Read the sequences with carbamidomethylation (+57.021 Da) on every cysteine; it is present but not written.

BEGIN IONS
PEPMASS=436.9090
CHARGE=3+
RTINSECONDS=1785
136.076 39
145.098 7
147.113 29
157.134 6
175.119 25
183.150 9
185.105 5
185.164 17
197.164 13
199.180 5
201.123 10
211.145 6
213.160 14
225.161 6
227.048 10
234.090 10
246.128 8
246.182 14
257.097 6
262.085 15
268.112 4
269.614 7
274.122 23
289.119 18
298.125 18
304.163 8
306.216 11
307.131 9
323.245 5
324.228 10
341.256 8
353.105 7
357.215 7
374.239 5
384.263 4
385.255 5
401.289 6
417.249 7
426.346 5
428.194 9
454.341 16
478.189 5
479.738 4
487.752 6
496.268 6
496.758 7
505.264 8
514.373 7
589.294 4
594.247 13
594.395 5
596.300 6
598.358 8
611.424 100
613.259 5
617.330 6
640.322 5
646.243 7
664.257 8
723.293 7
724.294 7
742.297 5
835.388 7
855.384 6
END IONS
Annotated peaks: 175.119 (y1); 199.180 (a2); 304.163 (y2); 306.216 (b5 2+); 385.255 (int(KQK)); 594.395 (b5-NH3); 611.424 (b5)
Top hit: ILKQKCFSER
Probability correct: 0.70
Precursor neutral mass: 1307.705 Da

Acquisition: The sample was prepared from Homo sapiens. For digestion, trypsin was used. Acquired on Orbitrap Exploris 240 with HCD.